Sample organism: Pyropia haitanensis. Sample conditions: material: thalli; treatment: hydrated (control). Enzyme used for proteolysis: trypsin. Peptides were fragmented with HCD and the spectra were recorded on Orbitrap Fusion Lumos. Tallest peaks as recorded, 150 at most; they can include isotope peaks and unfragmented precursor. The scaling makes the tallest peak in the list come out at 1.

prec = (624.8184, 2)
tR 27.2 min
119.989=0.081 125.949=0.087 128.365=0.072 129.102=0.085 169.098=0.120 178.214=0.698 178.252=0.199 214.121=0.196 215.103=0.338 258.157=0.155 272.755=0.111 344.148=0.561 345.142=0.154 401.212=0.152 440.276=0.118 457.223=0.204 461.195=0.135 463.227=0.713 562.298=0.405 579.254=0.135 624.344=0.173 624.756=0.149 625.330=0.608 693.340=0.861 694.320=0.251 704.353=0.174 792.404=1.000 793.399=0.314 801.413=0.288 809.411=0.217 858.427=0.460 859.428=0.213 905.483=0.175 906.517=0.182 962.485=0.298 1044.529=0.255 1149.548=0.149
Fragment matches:
y5: 463.227
y6: 562.298
y7: 693.340
y8: 792.404
y9: 905.483
y11: 1149.548
b2: 215.103
b3: 344.148
b4: 457.223
VGG internal: 214.121
Proposed peptide: VDEIVMVGGSSR [very strong]
Modifications: none | Formula: C51H89N15O19S | Monoisotopic mass: 1247.6180 Da | Error: +3.4 ppm | Explained intensity: 44% | Bond coverage: 7 of 11 | Neutral mass: 1247.622 Da | Residues whose order the peaks leave open: G8-R12